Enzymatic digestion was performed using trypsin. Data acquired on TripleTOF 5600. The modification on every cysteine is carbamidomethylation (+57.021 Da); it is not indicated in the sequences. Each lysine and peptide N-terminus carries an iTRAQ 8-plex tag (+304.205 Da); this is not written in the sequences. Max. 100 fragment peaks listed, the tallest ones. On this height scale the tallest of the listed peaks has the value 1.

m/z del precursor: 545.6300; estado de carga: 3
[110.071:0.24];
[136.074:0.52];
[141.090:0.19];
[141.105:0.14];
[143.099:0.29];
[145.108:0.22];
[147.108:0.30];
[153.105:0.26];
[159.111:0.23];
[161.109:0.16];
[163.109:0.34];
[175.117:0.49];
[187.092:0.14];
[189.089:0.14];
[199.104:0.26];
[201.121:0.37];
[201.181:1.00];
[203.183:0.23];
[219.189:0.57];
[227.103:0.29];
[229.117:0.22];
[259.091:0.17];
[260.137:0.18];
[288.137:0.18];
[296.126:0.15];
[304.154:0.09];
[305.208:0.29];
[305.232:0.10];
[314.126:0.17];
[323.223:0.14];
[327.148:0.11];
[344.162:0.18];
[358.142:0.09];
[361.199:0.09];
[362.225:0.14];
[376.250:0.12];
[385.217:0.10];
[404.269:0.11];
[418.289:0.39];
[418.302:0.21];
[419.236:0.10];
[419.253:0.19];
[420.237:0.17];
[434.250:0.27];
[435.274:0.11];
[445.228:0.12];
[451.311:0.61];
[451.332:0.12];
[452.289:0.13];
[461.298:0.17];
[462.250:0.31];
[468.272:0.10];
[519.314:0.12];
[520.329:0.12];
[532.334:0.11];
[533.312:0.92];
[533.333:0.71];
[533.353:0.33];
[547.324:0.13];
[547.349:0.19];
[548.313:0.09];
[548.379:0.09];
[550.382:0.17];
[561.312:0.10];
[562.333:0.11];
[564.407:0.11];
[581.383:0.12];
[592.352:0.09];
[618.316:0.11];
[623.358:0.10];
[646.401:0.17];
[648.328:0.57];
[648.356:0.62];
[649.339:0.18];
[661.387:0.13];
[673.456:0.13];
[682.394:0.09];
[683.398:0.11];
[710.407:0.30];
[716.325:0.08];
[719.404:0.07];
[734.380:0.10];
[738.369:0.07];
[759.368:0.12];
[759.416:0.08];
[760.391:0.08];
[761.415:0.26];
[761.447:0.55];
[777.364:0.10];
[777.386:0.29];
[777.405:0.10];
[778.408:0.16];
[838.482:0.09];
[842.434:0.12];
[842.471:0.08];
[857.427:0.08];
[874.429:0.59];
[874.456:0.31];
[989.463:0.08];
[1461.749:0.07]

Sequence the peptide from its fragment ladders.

The precursor is at m/z 545.6300, its charge is 3+, and its neutral mass is 1633.868 Da.

Start at 19.018 (water plus a proton) and follow the y series from the C-terminus:
y1 175.117: +156.099 = R
y2 361.199: +186.082 = W
y3 462.250: +101.051 = T
y4 561.312: +99.062 = V
y5 648.356: +87.044 = S
y6 777.386: +129.030 = E
y7 874.429: +97.043 = P
y8 989.463: +115.034 = D
Difference between MH+ and the last y ion: 645.41 = a gap, not read here

b ladder (N-terminus first), start = proton (1.007):
b1 418.302: +417.295 = L/I with the terminal +304.21
b2 533.333: +115.031 = D
b3 646.401: +113.068 = L/I
b4 761.447: +115.046 = D

Matched to LDIDPESVTWR, 1633.862 Da calc. Note that the steps do not separate L from I.

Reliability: secure
Peak labels:
175.117,y1
361.199,y2
462.250,y3
561.312,y4
648.356,y5
777.386,y6
874.429,y7
989.463,y8
418.302,b1
533.333,b2
646.401,b3
761.447,b4
445.228,y3-NH3
759.368,y6-H2O
857.427,y7-NH3